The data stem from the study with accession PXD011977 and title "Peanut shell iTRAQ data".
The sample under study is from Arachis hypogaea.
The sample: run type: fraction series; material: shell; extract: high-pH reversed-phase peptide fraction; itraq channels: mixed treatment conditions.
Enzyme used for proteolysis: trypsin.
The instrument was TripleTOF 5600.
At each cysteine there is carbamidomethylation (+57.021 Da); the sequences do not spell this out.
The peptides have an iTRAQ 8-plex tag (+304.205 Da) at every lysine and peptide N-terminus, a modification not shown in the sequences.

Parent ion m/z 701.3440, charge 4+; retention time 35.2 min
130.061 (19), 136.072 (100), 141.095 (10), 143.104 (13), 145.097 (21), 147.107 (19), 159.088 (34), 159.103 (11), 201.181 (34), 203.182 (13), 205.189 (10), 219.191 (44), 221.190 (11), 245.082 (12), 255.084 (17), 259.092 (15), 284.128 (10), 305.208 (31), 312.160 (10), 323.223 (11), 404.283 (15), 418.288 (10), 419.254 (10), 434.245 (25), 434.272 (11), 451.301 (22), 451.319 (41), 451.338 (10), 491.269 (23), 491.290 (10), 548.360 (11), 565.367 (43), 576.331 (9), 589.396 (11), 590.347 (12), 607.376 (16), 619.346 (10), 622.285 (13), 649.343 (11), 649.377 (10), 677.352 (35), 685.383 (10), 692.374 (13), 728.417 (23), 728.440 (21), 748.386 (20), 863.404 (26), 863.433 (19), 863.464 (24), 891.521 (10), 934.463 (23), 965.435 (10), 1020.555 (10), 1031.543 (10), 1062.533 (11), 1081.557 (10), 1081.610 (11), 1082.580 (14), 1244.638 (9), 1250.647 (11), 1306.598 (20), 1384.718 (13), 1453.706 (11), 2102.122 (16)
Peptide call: EGWADAQDEFVETEYYNK (very high)
Modified residues: only the fixed ones; Formula: C112[13C]14H180N28[15N]2O42; Explained intensity: 23%; Cleavages seen: 10 of 17; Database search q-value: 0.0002; Neutral mass: 2801.347 Da
Annotation:
451.319  y1+
491.269  b2+
565.367  y2+
677.352  b3+
728.417  y3+
748.386  b4+
863.433  b5+
934.463  b6+
1062.533  b7+
1306.598  b9+